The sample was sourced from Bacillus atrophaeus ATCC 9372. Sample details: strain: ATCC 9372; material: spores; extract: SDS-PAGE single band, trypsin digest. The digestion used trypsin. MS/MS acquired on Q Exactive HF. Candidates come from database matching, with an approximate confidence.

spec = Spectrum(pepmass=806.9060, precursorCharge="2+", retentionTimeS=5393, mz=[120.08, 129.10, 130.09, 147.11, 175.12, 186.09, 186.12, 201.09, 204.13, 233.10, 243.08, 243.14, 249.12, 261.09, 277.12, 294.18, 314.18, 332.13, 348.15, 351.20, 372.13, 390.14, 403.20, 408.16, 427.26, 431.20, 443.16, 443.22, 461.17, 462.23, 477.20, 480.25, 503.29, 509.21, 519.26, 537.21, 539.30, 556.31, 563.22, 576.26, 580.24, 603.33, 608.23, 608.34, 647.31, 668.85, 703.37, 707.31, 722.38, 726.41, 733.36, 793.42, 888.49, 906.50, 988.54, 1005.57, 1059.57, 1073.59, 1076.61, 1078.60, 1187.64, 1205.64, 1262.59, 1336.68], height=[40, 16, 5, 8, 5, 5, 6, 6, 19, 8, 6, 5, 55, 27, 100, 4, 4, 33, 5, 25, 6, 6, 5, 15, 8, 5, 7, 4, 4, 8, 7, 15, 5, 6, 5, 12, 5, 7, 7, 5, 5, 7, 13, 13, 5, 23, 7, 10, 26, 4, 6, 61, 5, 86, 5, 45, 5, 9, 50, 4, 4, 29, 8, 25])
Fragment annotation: 120.08 is imm F, 129.10 is y1-H2O, 130.09 is y1-NH3, 147.11 is y1, 186.12 is y2-H2O, 201.09 is EA internal, 204.13 is y2, 233.10 is EM-CO internal, 243.08 is EM-H2O internal, 249.12 is a2, 261.09 is EM internal, 277.12 is b2, 314.18 is ANK internal, 332.13 is MEA internal, 351.20 is y3, 408.16 is b3, 431.20 is MEAV internal, 443.22 is ANKE internal, 461.17 is EMEA internal, 462.23 is y4-H2O, 480.25 is y4, 503.29 is y9++, 509.21 is a4, 537.21 is b4, 580.24 is a5, 603.33 is y11++, 608.23 is b5, 608.34 is y5, 668.85 is y12++, 707.31 is b6, 722.38 is y6, 793.42 is y7, 888.49 is y8-H2O, 906.50 is y8, 988.54 is y9-NH3, 1005.57 is y9, 1076.61 is y10, 1187.64 is y11-H2O, 1205.64 is y11, 1336.68 is y12
Candidate: FEMEAVLANKEFGK (99%)
Molecular formula: C73H113N17O22S
Monoisotopic mass: 1611.7967 Da
Backbone bonds with an ion: 12 of 13
Species: Bacillus atrophaeus
Observed mass: 1611.797 Da
Stretches of unproven order: F1-E2